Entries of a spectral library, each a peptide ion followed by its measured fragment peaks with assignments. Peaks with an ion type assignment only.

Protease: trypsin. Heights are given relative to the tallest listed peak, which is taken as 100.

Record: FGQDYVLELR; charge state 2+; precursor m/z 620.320
102.054=8 E immonium; 120.080=40 F immonium; 288.203=42 y2; 301.114=20 internal GQD; 417.243=69 y3;
448.183=32 b4; 530.326=100 y4; 611.809=28 parent-NH3^2; 629.403=56 y5; 792.448=48 y6;
907.471=52 y7; 1018.525=33 y8-NH3; 1092.575=24 y9
Probability: 0.99

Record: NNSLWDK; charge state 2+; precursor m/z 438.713
159.094=9 W immonium; 212.069=18 b2-NH3; 229.092=26 b2; 262.143=40 y2; 299.101=6 b3-NH3;
302.116=10 internal WD; 316.125=6 b3; 411.193=7 b4-H2O; 429.711=21 parent-H2O^2; 448.222=72 y3;
561.306=57 y4; 630.337=11 y5-H2O; 648.333=100 y5; 745.348=19 y6-NH3; 762.370=44 y6
Probability: 0.99

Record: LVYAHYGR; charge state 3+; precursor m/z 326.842
136.075=16 Y immonium; 185.165=24 a2; 213.162=11 b2; 266.633=29 y4^2; 378.177=11 y3-NH3;
383.686=100 y6^2; 532.269=34 y4; 603.301=70 y5; 766.366=20 y6; 865.438=51 y7;
978.517=54 parent
Probability: 0.99

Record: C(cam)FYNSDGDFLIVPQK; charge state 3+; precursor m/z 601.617
120.081=28 F immonium; 136.076=3 Y immonium; 203.064=3 internal SD; 213.159=11 internal IV; 257.160=4 y2-H2O;
258.147=8 y2-NH3; 308.109=15 b2; 372.224=100 y3; 471.289=43 y4; 584.377=65 y5;
585.205=9 b4; 654.237=4 b5-H2O; 655.209=7 b5-NH3; 672.237=4 b5; 697.459=26 y6;
941.301=6 b8-H2O; 942.303=10 b8-NH3; 959.311=55 b8; 1089.363=14 b9-NH3; 1106.385=26 b9;
1219.471=9 b10; 1332.536=3 b11
Probability: 0.99